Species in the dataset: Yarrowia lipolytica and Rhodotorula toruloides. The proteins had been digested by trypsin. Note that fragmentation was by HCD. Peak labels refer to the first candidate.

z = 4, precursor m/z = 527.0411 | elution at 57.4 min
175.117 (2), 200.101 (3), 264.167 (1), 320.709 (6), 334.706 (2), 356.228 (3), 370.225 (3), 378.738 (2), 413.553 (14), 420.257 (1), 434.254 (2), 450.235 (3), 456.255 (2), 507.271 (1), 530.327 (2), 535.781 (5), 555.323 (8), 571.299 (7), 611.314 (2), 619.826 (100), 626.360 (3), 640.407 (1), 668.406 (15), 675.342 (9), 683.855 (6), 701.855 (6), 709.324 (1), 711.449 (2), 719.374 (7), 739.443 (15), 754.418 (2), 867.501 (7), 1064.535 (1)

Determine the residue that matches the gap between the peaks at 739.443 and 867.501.
Gap 128.058: glutamine (Q), residue mass 128.059.

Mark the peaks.
619.826: y11 2+ | 668.406: b6 | 739.443: b7 | 413.553: y11 3+ | 675.342: y12-NH3 2+ | 555.323: b5 | 571.299: y10 2+ | 719.374: y13 2+ | 867.501: b8 | 683.855: y12 2+ | 535.781: y9 2+ | 450.235: y7-NH3 2+ | 370.225: b7 2+ | 200.101: int(AQ) | 611.314: y11-NH3 2+ | 456.255: b4 | 530.327: y4 | 334.706: b6 2+ | 175.117: y1 | 711.449: a7 | 434.254: b8 2+ | 640.407: a6 | 507.271: y8 2+

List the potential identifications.
#1 ALRDVLAQPAGPRDDELLR (confidence 0.99)

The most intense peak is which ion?
m/z 619.826: y11 2+, the last 11 residues (PAGPRDDELLR), charge 2+.

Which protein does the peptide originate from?
BY PROTMAP: gi|647401714|emb|CDR48069.1| RHTO0S16e00606g1_1 [Rhodosporidium toruloides] (FGENESH: predicted gene_9.131, A0A0K3CGU6, Rhodotorula toruloides), residues 26 to 44; the same sequence is also encoded elsewhere (other genes: 1).

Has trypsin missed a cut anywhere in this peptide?
Uncut after R3 and R13; total 2.